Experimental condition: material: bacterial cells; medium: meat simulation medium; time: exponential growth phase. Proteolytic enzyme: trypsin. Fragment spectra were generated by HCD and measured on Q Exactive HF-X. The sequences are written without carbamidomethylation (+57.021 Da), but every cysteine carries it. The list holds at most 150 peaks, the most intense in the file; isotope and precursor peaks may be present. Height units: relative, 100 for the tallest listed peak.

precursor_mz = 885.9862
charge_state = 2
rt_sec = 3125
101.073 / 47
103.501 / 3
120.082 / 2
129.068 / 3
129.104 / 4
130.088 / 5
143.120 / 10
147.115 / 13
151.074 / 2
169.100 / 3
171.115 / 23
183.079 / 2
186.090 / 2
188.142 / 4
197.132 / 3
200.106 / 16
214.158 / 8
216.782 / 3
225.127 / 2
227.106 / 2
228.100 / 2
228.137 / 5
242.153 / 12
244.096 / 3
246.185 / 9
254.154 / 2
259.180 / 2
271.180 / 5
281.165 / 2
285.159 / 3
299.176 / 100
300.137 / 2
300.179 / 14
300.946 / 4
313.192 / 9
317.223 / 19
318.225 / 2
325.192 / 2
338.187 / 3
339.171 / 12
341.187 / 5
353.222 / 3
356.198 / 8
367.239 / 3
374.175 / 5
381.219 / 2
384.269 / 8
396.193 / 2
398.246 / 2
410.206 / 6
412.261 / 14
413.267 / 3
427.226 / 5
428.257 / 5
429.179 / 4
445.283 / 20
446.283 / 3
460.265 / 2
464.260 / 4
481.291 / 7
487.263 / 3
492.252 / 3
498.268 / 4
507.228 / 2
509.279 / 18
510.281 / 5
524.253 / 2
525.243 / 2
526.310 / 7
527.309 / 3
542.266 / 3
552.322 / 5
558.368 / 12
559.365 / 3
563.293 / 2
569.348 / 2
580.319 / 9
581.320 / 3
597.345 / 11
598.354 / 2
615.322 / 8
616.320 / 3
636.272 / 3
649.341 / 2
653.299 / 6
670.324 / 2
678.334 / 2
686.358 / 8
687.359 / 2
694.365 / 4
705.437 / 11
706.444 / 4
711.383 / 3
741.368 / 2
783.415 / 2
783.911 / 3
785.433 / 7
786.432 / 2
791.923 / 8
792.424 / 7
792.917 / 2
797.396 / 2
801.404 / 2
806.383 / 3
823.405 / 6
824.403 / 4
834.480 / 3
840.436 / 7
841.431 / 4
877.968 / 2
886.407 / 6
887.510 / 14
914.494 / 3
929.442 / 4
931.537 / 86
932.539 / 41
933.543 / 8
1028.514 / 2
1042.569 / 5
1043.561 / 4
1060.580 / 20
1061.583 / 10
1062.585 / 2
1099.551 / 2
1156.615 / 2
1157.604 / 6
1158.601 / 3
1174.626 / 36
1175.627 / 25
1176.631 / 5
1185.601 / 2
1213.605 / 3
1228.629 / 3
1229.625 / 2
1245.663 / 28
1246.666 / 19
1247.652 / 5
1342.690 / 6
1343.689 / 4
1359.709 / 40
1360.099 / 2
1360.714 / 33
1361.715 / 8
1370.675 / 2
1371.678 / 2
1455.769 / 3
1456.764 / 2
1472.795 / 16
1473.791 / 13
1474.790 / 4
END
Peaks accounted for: 299.176 b3; 931.537 y8; 101.073 immonium Q; 932.539 y8 isotope; 1359.709 y12; 1174.626 y10; 1360.714 y12 isotope; 1245.663 y11; 1175.627 y10 isotope; 171.115 b2; 1060.580 y9; 445.283 y4; 1246.666 y11 isotope; 317.223 y3; 509.279 b5-NH3; 200.106 internal-AQ; 1472.795 y13; 412.261 b4; 300.179 b3 isotope; 1473.791 y13 isotope; 147.115 y1; 242.153 internal-QL; 558.368 y5; 597.345 b6; 705.437 y6; 1061.583 y9 isotope; 143.120 a2; 246.185 y2; 313.192 internal-AQL; 580.319 b6-NH3; 214.158 internal-QL-CO; 686.358 internal-PEFLQA; 356.198 internal-QLN; 933.543 y8 2nd isotope; 791.923 y14-H2O^2; 384.269 a4; 1361.715 y12 2nd isotope; 615.322 internal-PEFLQ; 526.310 b5; 792.424 y14-H2O^2 isotope; 840.436 b8; 823.405 b8-NH3; 1342.690 y12-NH3; 1157.604 y10-NH3; 510.281 b5-NH3 isotope; 428.257 y4-NH3; 1042.569 y9-H2O; 1176.631 y10 2nd isotope; 130.088 y1-NH3; 228.137 internal-LN; 374.175 internal-PEF; 271.180 a3; 1343.689 y12-NH3 isotope; 129.104 y1-H2O; 1474.790 y13 2nd isotope; 694.365 b7-NH3; 429.179 internal-NANE; 706.444 y6 isotope; 824.403 b8-NH3 isotope; 487.263 internal-PEFL; 446.283 y4 isotope; 581.320 b6-NH3 isotope; 1213.605 b11; 1228.629 y11-NH3; 1455.769 y13-NH3; 711.383 b7; 527.309 b5 isotope; 616.320 internal-PEFLQ isotope; 834.480 y7; 413.267 b4 isotope; 244.096 internal-NE; 1158.601 y10-NH3 isotope; 120.082 immonium F; 186.090 internal-NA; 318.225 y3 isotope; 687.359 internal-PEFLQA isotope; 1156.615 y10-H2O; 227.106 internal-EP; 1062.585 y9 2nd isotope; 1185.601 a11; 569.348 a6; 1456.764 y13-NH3 isotope; 281.165 b3-H2O; 300.137 internal-NAN; 1229.625 y11-NH3 isotope; 460.265 internal-FLQA
Peptide call: VAQLNANEPEFLQAVK
Probability: 0.99
Modifications: none
Chemical formula: C79H127N21O25
Calculated mass: 1769.9312 Da
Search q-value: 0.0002
Protein match: Glutamate dehydrogenase (gdhA, A0A1D2LUZ6)
Protein's organism: Brochothrix thermosphacta